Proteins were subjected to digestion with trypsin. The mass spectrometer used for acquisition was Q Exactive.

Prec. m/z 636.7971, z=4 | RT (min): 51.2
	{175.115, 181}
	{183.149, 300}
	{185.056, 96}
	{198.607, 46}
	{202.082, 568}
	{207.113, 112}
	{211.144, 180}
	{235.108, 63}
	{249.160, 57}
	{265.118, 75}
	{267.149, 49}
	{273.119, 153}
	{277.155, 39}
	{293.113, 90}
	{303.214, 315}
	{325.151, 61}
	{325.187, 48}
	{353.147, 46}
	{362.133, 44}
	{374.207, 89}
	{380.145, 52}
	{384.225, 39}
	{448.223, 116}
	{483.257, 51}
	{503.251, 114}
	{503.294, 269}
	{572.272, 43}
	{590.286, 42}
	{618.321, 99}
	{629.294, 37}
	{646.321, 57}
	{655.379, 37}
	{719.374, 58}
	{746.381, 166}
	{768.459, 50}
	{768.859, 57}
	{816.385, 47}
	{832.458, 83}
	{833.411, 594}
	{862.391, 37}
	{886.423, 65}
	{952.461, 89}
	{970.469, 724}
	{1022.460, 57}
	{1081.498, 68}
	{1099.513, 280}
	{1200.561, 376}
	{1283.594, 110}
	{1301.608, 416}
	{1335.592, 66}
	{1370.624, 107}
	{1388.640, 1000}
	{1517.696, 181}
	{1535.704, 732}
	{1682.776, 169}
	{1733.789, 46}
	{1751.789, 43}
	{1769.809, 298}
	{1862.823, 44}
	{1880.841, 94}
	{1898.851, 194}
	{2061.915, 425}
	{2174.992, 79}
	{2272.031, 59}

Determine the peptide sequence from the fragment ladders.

Precursor record: m/z 636.7971 | charge 4+ | neutral mass 2543.159 Da.

y ladder, read from the C-terminal end, beginning with water plus a proton (19.018):
y2 303.214: +284.196 = a gap (could be K + R, in either order)
y4 503.294: +200.080 = a gap (could be A + E, in either order)
y5 618.321: +115.027 = D
y6 746.381: +128.060 = Q
y7 833.411: +87.030 = S
y8 970.469: +137.058 = H
y9 1099.513: +129.044 = E
y10 1200.561: +101.048 = T
y11 1301.608: +101.047 = T
y12 1388.640: +87.032 = S
y13 1535.704: +147.064 = F
y14 1682.776: +147.072 = F
y15 1769.809: +87.033 = S
y16 1898.851: +129.042 = E
y17 2061.915: +163.064 = Y
y18 2174.992: +113.077 = L/I
The whole peptide (MH+) lies 369.17 above the last y ion, matching a stretch of undetermined residues

b ladder, read from the N-terminal end, beginning with a proton (1.007):
b2 202.082: +201.075 = a gap (could be N + S, in either order)
b3 273.119: +71.037 = A
b5 483.257: +210.138 = a gap (could be L/I + P, in either order)
b6 646.321: +163.064 = Y
b8 862.391: +216.070 = a gap (could be D + T, or E + S, in either order)

b 273.119 plus y 2174.992 differs from the neutral mass plus two protons by 97.06 = P

From these steps alone: (201.075 Da)APLYESFFSTTEHSQD(200.080 Da)(284.196 Da). L = Leu or Ile.

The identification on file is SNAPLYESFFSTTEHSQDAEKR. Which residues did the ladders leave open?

201.075 Da is SN, whose residues add up to 201.075.
200.080 Da is AE, whose residues add up to 200.080.
284.196 Da is KR, whose residues add up to 284.196.
The whole peptide comes to 2543.156 Da, against 2543.159 measured.

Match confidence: 99%
Assigned peaks:
183.15  internal PL-CO
185.06  b2-NH3
202.08  b2
207.11  internal SF-CO
211.14  internal PL
235.11  internal SF
249.16  internal LY-CO
265.12  internal YE-CO
273.12  b3
277.16  internal LY
293.11  internal YE
303.21  y2
353.15  b4-NH3
362.13  internal YES-H2O
374.21  internal PLY
380.15  internal YES
483.26  b5
503.25  internal PLYE
503.29  y4
590.29  internal PLYES
618.32  y5
629.29  b6-NH3
646.32  b6
746.38  y6
816.39  y7-NH3
833.41  y7
862.39  b8
952.46  y8-H2O
970.47  y8
1022.46  y17-H2O^2+
1081.50  y9-H2O
1099.51  y9
1200.56  y10
1283.59  y11-H2O
1301.61  y11
1370.62  y12-H2O
1388.64  y12
1517.70  y13-H2O
1535.70  y13
1682.78  y14
1751.79  y15-H2O
1769.81  y15
1880.84  y16-H2O
1898.85  y16
2061.92  y17
2174.99  y18